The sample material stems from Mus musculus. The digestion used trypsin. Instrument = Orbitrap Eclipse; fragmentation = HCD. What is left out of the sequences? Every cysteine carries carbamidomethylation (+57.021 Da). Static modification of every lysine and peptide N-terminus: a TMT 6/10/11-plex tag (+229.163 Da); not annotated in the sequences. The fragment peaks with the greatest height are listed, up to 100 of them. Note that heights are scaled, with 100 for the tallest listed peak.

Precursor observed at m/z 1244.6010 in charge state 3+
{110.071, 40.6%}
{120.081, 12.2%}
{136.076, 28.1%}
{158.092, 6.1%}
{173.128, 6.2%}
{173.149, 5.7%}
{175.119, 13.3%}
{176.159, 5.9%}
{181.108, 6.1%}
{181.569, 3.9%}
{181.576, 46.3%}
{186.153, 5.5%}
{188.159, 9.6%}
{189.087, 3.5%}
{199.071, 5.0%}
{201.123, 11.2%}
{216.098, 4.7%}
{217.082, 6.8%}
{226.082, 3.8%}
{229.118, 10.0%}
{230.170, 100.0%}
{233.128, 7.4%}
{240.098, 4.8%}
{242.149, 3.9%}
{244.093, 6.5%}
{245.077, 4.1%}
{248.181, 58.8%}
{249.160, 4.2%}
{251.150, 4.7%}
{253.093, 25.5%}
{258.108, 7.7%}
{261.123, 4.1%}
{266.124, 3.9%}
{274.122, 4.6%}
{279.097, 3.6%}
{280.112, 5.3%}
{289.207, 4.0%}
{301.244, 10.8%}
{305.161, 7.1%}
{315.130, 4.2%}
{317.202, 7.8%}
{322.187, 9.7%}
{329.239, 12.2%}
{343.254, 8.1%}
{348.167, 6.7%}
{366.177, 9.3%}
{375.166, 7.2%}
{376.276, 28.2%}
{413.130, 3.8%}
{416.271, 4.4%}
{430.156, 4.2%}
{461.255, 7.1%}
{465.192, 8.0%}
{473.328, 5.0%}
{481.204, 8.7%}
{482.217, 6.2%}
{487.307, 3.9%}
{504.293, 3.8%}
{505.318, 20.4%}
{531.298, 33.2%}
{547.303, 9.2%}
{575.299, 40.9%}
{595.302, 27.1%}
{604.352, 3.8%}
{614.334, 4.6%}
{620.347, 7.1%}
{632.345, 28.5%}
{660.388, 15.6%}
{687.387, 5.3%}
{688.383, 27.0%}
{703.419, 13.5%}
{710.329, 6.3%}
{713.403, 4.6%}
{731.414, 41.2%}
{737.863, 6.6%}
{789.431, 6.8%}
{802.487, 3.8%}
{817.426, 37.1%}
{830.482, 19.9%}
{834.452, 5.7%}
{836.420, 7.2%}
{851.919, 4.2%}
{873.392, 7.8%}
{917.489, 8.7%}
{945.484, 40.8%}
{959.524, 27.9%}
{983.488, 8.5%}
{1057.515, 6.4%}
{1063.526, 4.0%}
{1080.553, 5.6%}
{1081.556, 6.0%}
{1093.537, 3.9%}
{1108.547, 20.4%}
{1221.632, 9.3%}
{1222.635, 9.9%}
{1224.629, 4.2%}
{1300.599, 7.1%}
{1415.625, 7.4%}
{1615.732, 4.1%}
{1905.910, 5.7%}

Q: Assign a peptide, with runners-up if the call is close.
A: SGSNIEQYIHDLDTNSFELDLQFSEDEK [near certain, 99%]

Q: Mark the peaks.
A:
imm. H 110.071
imm. F 120.081
imm. Y 136.076
intact tag 230.170
a1 289.207
b1 317.202
int(IHD) 366.177
y1 376.276
b3 461.255
int(HDLD) 481.204
y2-H2O 487.307
y2 505.318
a4 547.303
b4 575.299
y3 620.347
a5 660.388
b5 688.383
a6 789.431
b6 817.426
y5 836.420
a7 917.489
b7 945.484
y6 983.488
a8 1080.553
a8 isotope 1081.556
y7-H2O 1093.537
b8 1108.547
b9 1221.632
b9 isotope 1222.635
y8 1224.629

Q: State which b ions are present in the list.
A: b1, b3, b4, b5, b6, b7, b8 and b9.

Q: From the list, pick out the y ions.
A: y1, y2, y3, y5, y6 and y8.

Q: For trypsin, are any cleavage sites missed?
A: Count: 0.